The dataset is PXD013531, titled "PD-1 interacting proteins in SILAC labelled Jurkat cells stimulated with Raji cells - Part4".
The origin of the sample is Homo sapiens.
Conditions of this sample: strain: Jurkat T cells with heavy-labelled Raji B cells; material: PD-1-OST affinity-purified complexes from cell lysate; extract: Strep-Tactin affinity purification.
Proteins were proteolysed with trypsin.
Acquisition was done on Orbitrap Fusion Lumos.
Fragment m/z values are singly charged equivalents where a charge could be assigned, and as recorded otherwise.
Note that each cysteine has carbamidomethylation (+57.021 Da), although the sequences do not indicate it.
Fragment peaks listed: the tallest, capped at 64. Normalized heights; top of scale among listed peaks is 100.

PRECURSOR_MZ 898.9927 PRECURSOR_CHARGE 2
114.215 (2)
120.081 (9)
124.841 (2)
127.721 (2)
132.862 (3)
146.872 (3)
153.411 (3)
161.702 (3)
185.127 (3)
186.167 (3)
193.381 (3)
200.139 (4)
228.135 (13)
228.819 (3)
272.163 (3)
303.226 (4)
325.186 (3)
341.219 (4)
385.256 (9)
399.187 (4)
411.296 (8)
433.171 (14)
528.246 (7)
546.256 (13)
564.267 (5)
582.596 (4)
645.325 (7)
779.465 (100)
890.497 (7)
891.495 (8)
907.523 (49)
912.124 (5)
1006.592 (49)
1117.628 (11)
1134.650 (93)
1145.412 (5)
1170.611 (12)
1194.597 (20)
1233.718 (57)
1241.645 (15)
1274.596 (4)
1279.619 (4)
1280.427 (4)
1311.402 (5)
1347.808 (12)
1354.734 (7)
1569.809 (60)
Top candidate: ESFSLVQVQPGVDIIR[Label:13C(6)15N(4)], probability 90%
PTMs: a heavy SILAC label on R16
Molecular formula: C74[13C]6H131N17[15N]4O25
Backbone bonds with an ion: 7 of 15
Residues whose order the peaks leave open: E1-L5, P10-D13
Fragment annotation: [(185.13, "y1"), (411.30, "y3"), (779.47, "y7"), (907.52, "y8"), (1006.59, "y9"), (1134.65, "y10"), (1233.72, "y11"), (564.27, "b5"), (1117.63, "y10-NH3"), (433.17, "b4-H2O"), (546.26, "b5-H2O"), (645.33, "b6-H2O"), (200.14, "internal VQ-CO"), (228.14, "internal VQ"), (325.19, "internal VQP"), (341.22, "internal LVQ"), (120.08, "Imm-F")]